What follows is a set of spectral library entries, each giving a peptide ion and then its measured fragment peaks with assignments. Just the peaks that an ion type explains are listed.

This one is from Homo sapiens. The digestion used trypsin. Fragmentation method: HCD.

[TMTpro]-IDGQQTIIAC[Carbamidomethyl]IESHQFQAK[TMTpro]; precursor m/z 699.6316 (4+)
- 110.071 = 33.30 [Imm-H]
- 120.081 = 55.71 [Imm-F]
- 186.087 = 13.33 [int(GQ)]
- 225.098 = 13.55 [int(SH)]
- 232.075 = 12.93 [int(AC[Carbamidomethyl])]
- 266.124 = 9.18 [int(HQ)]
- 305.215 = 15.83 [whole tag]
- 345.159 = 17.82 [int(IAC[Carbamidomethyl])]
- 353.157 = 8.11 [int(SHQ)]
- 390.304 = 8.71 [a1]
- 418.299 = 58.94 [b1]
- 451.320 = 60.55 [y1]
- 522.357 = 57.62 [y2]
- 531.805 = 11.47 [y6^2+]
- 533.326 = 57.57 [b2]
- 575.319 = 8.65 [y7^2+]
- 590.347 = 35.94 [b3]
- 633.390 = 12.83 [y3-17]
- 650.416 = 31.76 [y3]
- 690.411 = 15.12 [a4]
- 696.384 = 8.42 [y9^2+]
- 718.406 = 100.00 [b4]
- 776.399 = 11.25 [y10^2+]
- 776.900 = 18.64 [y10^2+ isotope]
- 797.484 = 51.51 [y4]
- 811.917 = 19.65 [y11^2+]
- 812.419 = 32.10 [y11^2+ isotope]
- 846.464 = 28.56 [b5]
- 868.458 = 17.18 [y12^2+]
- 868.960 = 31.18 [y12^2+ isotope]
- 908.519 = 11.22 [y5-17]
- 925.546 = 27.32 [y5]
- 929.501 = 44.41 [b6-18]
- 947.512 = 27.44 [b6]
- 1060.600 = 9.34 [b7]
- 1062.603 = 11.53 [y6]
- 1149.633 = 10.22 [y7]
Reliability: almost certain, 99%

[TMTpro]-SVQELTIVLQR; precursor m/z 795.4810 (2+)
- 112.087 = 9.61 [Imm-R-17]
- 175.119 = 100.00 [y1]
- 286.151 = 24.63 [y2-17]
- 303.177 = 15.27 [y2]
- 305.215 = 23.90 [whole tag]
- 364.252 = 9.90 [a1]
- 392.248 = 49.49 [b1]
- 399.235 = 14.40 [y3-17]
- 416.261 = 18.61 [y3]
- 463.321 = 10.64 [a2]
- 491.316 = 29.74 [b2]
- 515.329 = 20.89 [y4]
- 619.374 = 34.00 [b3]
- 628.413 = 15.76 [y5]
- 720.422 = 9.68 [a4]
- 729.461 = 24.84 [y6]
- 748.417 = 62.66 [b4]
- 786.970 = 12.53 [prec-17^2+]
- 842.544 = 53.73 [y7]
- 861.500 = 31.03 [b5]
- 944.538 = 40.93 [b6-18]
- 962.548 = 49.03 [b6]
- 971.586 = 23.66 [y8]
- 1057.621 = 17.65 [b7-18]
- 1075.631 = 19.91 [b7]
- 1099.644 = 39.09 [y9]
- 1174.703 = 20.36 [b8]
- 1198.712 = 37.57 [y10]
Reliability: almost certain, 99%

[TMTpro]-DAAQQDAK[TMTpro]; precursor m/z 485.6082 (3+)
- 200.103 = 4.80 [int(AQ)]
- 244.093 = 4.86 [int(QD)]
- 305.216 = 10.22 [whole tag]
- 374.221 = 4.82 [y4-18^2+]
- 420.242 = 32.51 [b1]
- 451.321 = 66.80 [y1]
- 463.286 = 7.81 [a2]
- 491.279 = 100.00 [b2]
- 522.357 = 30.96 [y2]
- 534.321 = 13.75 [a3]
- 562.316 = 82.54 [b3]
- 619.372 = 3.60 [y3-18]
- 637.384 = 29.98 [y3]
- 662.380 = 5.73 [a4]
- 690.373 = 24.47 [b4]
- 748.417 = 6.16 [y4-17]
- 765.444 = 6.09 [y4]
Reliability: almost certain, 99%

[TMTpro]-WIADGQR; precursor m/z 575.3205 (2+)
- 112.087 = 3.88 [Imm-R-17]
- 157.109 = 1.47 [y1-18]
- 158.092 = 7.71 [y1-17]
- 159.091 = 3.69 [Imm-W]
- 175.119 = 33.06 [y1]
- 186.087 = 6.21 [int(GQ)]
- 187.071 = 2.02 [int(AD)]
- 286.152 = 2.35 [y2-17]
- 303.178 = 1.69 [y2]
- 305.216 = 8.33 [whole tag]
- 343.173 = 3.80 [y3-17]
- 360.199 = 100.00 [y3]
- 458.200 = 3.87 [y4-17]
- 463.300 = 7.98 [a1]
- 475.224 = 2.55 [y4]
- 491.295 = 16.77 [b1]
- 529.235 = 3.06 [y5-17]
- 546.263 = 4.56 [y5]
- 604.378 = 11.39 [b2]
- 642.317 = 2.17 [y6-17]
- 659.346 = 6.27 [y6]
- 675.417 = 5.81 [b3]
- 790.443 = 14.65 [b4]
- 847.464 = 2.48 [b5]
Reliability: almost certain, 99%

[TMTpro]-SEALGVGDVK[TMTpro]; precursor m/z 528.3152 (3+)
- 145.060 = 2.34 [int(GD-28)]
- 157.097 = 10.41 [int(GV)]
- 173.055 = 2.97 [int(GD)]
- 214.119 = 3.25 [int(GVG)]
- 272.124 = 5.40 [int(VGD)]
- 275.698 = 2.86 [y2^2+]
- 305.215 = 10.14 [whole tag]
- 329.145 = 4.22 [int(GVGD)]
- 353.208 = 3.77 [y4-17^2+]
- 392.247 = 7.83 [b1]
- 451.320 = 86.96 [y1]
- 493.292 = 2.58 [a2]
- 521.289 = 25.81 [b2]
- 550.388 = 26.05 [y2]
- 564.331 = 10.67 [a3]
- 574.315 = 8.22 [b3-18]
- 592.326 = 77.39 [b3]
- 665.416 = 11.83 [y3]
- 704.429 = 4.12 [y4-18]
- 705.411 = 29.74 [b4]
- 722.436 = 38.33 [y4]
- 744.418 = 2.78 [b5-18]
- 762.431 = 100.00 [b5]
- 861.501 = 4.28 [b6]
- 878.527 = 2.42 [y6]
- 1033.549 = 7.88 [b8]
Reliability: almost certain, 99%